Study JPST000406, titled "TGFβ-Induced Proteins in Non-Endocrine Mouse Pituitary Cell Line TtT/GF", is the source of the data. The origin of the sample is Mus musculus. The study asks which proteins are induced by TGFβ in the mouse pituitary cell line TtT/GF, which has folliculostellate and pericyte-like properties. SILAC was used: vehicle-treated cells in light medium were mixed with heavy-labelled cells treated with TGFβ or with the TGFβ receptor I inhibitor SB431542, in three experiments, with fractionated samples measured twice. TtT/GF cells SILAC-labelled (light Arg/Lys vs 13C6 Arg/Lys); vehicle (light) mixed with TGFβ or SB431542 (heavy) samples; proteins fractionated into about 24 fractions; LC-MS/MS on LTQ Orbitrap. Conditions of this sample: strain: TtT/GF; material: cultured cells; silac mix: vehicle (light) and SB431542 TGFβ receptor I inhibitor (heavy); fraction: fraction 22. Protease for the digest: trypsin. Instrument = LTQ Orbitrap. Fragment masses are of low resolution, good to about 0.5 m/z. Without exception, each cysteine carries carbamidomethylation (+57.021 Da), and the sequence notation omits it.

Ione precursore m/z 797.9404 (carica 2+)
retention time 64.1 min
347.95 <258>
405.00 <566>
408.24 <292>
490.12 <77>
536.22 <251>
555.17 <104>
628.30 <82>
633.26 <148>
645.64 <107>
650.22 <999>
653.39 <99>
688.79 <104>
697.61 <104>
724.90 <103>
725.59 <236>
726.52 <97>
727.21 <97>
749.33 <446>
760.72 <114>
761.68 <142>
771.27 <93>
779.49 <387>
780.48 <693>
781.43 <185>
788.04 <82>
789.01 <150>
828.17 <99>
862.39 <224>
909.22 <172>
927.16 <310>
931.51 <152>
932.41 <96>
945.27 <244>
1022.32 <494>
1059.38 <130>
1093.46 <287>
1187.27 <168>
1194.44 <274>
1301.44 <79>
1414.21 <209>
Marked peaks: 408.24 = y3, 536.22 = y4, 650.22 = y5, 749.33 = y6, 862.39 = y7, 1022.32 = y8, 1093.46 = y9, 1194.44 = y10, 945.27 = b9, 1059.38 = b10, 1301.44 = b12, 633.26 = y5-NH3, 688.79 = y12-H2O²⁺, 555.17 = b6-H2O, 789.01 = prec-H2O²⁺
Best candidate: VTSLTACLVNQNLR[+6.0201]
Confidence: 0.99
PTMs: a heavy SILAC label on R14 | Chemical formula: C60[13C]6H117N21O22S | Precursor error: +3.7 ppm | Bond coverage: 9 of 13 | Source protein: Thy-1 membrane glycoprotein (Thy1, P01831) | Location: 22-35 | Protein's organism: Mus musculus | Precursor neutral mass: 1593.866 Da